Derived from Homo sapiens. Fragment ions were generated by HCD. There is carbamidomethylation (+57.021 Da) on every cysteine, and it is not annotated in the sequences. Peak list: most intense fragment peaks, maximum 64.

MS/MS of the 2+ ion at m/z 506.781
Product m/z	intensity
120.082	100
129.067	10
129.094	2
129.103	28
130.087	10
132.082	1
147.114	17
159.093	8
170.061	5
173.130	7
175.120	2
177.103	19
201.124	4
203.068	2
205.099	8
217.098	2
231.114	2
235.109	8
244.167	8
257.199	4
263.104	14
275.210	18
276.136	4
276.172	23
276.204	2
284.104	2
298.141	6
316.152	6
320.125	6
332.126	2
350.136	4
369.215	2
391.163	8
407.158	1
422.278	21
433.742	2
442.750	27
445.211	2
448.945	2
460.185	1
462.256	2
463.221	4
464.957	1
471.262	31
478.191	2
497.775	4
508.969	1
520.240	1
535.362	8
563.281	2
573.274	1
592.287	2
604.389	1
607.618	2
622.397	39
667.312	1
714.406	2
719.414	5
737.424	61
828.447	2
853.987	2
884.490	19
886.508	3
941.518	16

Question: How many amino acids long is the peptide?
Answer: A total of 9 residues.

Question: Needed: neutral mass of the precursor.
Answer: The expression (m/z − 1.00728) × 2 evaluates to 1011.547 Da.

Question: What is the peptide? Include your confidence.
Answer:
#1 AGFDSIFKK (confidence 99%)

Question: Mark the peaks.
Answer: [(120.082, "F immonium"), (129.067, "b2"), (129.103, "y1-H2O"), (130.087, "y1-NH3"), (147.114, "y1"), (173.130, "internal SI-CO"), (177.103, "internal GF-CO"), (201.124, "internal SI"), (203.068, "internal DS"), (205.099, "internal GF"), (235.109, "internal FD-CO"), (257.199, "y2-H2O"), (263.104, "internal FD"), (275.210, "y2"), (276.136, "b3"), (276.172, "internal FK"), (298.141, "internal DSI-H2O"), (316.152, "internal DSI"), (320.125, "internal GFD"), (332.126, "internal FDS-H2O"), (350.136, "internal FDS"), (369.215, "y6++"), (391.163, "b4"), (407.158, "internal GFDS"), (422.278, "y3"), (433.742, "y7-H2O++"), (442.750, "y7++"), (460.185, "b5-H2O"), (462.256, "y8-H2O++"), (463.221, "internal FDSI"), (471.262, "y8++"), (478.191, "b5"), (497.775, "p-H2O++"), (535.362, "y4"), (573.274, "b6-H2O"), (604.389, "y5-H2O"), (622.397, "y5"), (719.414, "y6-H2O"), (737.424, "y6"), (884.490, "y7"), (941.518, "y8")]

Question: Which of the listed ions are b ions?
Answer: b2, b3, b4 and b5.